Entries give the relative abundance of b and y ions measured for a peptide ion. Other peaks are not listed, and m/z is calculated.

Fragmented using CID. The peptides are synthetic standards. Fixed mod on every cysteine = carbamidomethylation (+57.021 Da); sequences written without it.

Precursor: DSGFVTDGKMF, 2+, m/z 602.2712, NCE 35
203.066	2	b2
260.088	4	b3
297.127	17	y2
399.197	1	y7^2
407.156	26	b4
425.222	3	y3
454.211	4	b9^2
472.731	5	y8^2
482.243	18	y4
501.242	8	y9^2
506.225	54	b5
519.732	11	b10^2
544.758	6	y10^2
698.318	100	y6
722.299	8	b7
779.321	47	b8
797.386	65	y7
907.416	37	b9
944.455	5	y8
1001.476	8	y9
1038.456	62	b10

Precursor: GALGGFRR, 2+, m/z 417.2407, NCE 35
129.066	8	b2
175.119	100	y1
242.150	18	b3
268.159	12	y4^2
296.669	41	y5^2
299.171	33	b4
330.185	6	b7^2
353.211	82	y6^2
356.193	4	b5
388.730	29	y7^2
478.288	6	y3
503.261	6	b6
535.310	16	y4
592.331	51	y5
659.362	78	b7
705.415	8	y6

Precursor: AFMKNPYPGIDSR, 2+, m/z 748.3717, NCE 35
219.113	2	b2
262.151	15	y2
322.672	1	y6^2
345.176	1	b6^2
350.153	7	b3
377.178	4	y3
426.707	2	b7^2
452.730	1	y8^2
475.234	3	b8^2
478.248	8	b4
490.262	2	y4
503.744	3	b9^2
509.751	4	y9^2
547.283	3	y5
560.286	2	b10^2
573.799	6	y10^2
592.291	40	b5
617.800	6	b11^2
639.319	10	y11^2
644.336	44	y6
661.316	4	b12^2
689.344	5	b6
712.853	8	y12^2
807.400	11	y7
852.407	13	b7
904.452	100	y8
949.460	5	b8
1018.495	61	y9
1119.566	3	b10
1146.590	4	y10
1234.593	12	b11
1277.631	1	y11
1321.625	4	b12